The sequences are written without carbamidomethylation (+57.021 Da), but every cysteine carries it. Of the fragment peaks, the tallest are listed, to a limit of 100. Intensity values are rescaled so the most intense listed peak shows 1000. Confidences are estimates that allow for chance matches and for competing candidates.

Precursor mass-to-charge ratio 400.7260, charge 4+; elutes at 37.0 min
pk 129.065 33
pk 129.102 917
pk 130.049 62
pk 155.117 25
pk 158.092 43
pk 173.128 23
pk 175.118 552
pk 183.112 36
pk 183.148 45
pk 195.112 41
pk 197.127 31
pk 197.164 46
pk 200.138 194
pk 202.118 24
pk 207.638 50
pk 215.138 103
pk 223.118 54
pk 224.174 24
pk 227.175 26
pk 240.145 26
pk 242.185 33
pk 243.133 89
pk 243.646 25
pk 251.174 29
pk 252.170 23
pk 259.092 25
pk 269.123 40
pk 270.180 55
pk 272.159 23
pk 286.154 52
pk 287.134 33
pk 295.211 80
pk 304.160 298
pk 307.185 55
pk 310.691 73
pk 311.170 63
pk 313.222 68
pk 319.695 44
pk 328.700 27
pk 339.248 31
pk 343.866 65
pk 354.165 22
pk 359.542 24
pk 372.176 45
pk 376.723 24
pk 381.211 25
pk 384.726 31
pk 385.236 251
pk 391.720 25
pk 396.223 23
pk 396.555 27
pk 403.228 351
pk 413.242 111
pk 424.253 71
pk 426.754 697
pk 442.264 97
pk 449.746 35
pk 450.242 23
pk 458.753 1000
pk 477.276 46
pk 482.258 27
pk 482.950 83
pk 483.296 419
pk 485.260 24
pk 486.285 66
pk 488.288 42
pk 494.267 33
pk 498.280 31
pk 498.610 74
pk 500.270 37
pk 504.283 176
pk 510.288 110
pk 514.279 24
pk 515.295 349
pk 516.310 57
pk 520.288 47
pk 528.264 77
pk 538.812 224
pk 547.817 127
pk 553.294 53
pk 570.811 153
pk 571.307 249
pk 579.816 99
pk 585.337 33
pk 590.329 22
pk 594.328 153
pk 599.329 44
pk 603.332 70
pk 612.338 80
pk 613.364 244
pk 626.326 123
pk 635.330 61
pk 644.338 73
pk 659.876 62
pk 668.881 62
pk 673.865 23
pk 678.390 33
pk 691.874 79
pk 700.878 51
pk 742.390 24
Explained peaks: {"y1 +R": 175.118, "y2 +E": 304.160, "y3 +V": 403.228, "y3++": 202.118, "y4 +I": 516.310, "y5 +P": 613.364, "y5++": 307.185, "y6++ +R": 385.236, "y7++ +M(+15.99)": 458.753, "y8++ +L": 515.295, "y8+++": 343.866, "y9++ +E": 579.816, "y10++ +E": 644.338, "y11++ +L": 700.878, "y12+++ +K": 510.288, "b2 +AK": 200.138, "b3 +L": 313.222, "b4 +E": 442.264, "b5 +E": 571.307, "b5++": 286.154, "b8++ +LM(+15.99)R": 494.267, "b10++ +PI": 599.329, "y1-NH3": 158.092, "y2-NH3": 287.134, "y6-NH3++": 376.723, "y7-CH4SO++": 426.754, "y7-H2O++": 449.746, "y7-NH3++": 450.242, "y8-CH4SO++": 483.296, "y9-CH4SO++": 547.817, "y9-H2O++": 570.811, "y10-CH4SO++": 612.338, "y10-H2O++": 635.330, "y11-CH4SO++": 668.881, "y11-H2O++": 691.874, "b2-NH3": 183.112, "b3-H2O": 295.211, "b4-H2O": 424.253, "b5-H2O": 553.294, "b8-H2O++": 485.260, "b10-H2O++": 590.329, "prec-CH4SO++++": 384.726, "prec-H2O++++": 396.223, "internal LE-CO": 215.138, "internal KL": 242.185, "internal LE": 243.133, "internal EE": 259.092, "internal LEE-H2O": 354.165, "internal LEE": 372.176, "internal KLEE": 500.270, "internal LM(+15.99)RP": 514.279}
Top hit: AKLEELM(+15.99)RPIVER (0.99)
Monoisotopic mass: 1598.8814 Da; Matched intensity: 66%; Bond coverage: 12 of 12; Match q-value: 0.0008

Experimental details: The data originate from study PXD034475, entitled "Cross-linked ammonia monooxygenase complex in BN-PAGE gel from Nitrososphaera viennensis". The biological material was derived from Nitrososphaera viennensis EN76. Membranes from ultracentrifugation, DDM extraction, BN-PAGE; AMO band cut and cross-linked in-gel with DSSO, trypsin digestion; nano-LC (UltiMate 3000 RSLC) on Q Exactive HF-X, with or without FAIMS at CV -40/-55/-70 V. Recorded for this sample: strain: EN76; material: membrane protein complex (ammonia monooxygenase band); treatment: DSSO cross-linking; medium: freshwater medium with ammonium chloride and pyruvate, continuous culture; extract: DDM membrane extract, BN-PAGE band 7. Protease for the digest: trypsin. For these spectra the fragmentation method was HCD.